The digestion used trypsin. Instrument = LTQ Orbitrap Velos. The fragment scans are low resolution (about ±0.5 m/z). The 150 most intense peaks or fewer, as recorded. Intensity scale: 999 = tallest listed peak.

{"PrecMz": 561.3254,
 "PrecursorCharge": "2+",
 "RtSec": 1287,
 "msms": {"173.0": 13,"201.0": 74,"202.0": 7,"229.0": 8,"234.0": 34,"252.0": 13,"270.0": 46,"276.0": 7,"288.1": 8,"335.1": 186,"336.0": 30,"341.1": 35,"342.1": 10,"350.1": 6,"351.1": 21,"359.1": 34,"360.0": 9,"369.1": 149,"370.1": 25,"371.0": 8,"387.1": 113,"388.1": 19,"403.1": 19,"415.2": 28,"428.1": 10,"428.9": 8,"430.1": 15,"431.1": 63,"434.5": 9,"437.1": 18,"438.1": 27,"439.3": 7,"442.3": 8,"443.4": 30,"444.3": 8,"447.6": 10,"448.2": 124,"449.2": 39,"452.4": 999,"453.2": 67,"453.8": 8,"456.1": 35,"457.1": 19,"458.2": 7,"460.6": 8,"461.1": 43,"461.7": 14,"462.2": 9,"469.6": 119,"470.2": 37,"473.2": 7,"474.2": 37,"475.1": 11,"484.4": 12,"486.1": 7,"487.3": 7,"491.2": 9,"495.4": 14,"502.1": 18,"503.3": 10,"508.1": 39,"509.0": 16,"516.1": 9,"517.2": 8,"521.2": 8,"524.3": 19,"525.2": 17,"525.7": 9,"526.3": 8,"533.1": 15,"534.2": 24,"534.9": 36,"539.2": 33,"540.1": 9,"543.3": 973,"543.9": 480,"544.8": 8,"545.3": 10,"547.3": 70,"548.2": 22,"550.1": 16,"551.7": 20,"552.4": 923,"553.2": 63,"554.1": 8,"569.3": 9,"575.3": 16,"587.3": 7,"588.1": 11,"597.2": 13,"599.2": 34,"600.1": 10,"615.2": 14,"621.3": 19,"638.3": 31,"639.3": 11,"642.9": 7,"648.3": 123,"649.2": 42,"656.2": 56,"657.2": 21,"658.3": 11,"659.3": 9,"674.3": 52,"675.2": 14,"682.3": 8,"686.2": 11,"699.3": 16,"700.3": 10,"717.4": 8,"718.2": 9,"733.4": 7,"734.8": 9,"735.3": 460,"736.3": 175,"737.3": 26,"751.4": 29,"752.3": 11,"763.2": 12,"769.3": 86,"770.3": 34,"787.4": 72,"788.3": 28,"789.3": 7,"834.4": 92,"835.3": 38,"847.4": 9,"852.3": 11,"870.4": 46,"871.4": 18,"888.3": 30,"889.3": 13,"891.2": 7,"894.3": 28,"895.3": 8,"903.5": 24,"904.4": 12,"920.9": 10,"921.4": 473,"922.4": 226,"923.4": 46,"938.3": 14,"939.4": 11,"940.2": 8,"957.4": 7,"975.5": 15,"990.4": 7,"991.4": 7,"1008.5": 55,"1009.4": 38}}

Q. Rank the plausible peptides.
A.
#1 LSSVSTVLTSK, probability 0.99

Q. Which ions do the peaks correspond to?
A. 452.4 [y9-H2O++], 552.4 [prec-H2O++], 921.4 [y9+], 735.3 [y7+], 922.4 [y9+ isotope], 335.1 [y3+], 736.3 [y7+ isotope], 369.1 [b4-H2O+], 448.2 [y4+], 648.3 [y6+], 387.1 [b4+], 834.4 [y8+], 769.3 [b8-H2O+], 201.0 [b2+], 787.4 [b8+], 431.1 [y4-NH3+], 656.2 [b7-H2O+], 1008.5 [y10+], 674.3 [b7+], 270.0 [b3-H2O+], 870.4 [b9-H2O+], 461.1 [y9++], 649.2 [y6+ isotope], 449.2 [y4+ isotope], 835.3 [y8+ isotope], 1009.4 [y10+ isotope], 474.2 [b5+], 456.1 [b5-H2O+], 770.3 [b8-H2O+ isotope], 234.0 [y2+], 788.3 [b8+ isotope], 903.5 [y9-H2O+], 657.2 [b7-H2O+ isotope], 388.1 [b4+ isotope], 871.4 [b9-H2O+ isotope], 675.2 [b7+ isotope], 904.4 [y9-H2O+ isotope], 475.1 [b5+ isotope]

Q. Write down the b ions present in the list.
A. b2, b4, b5, b7 and b8.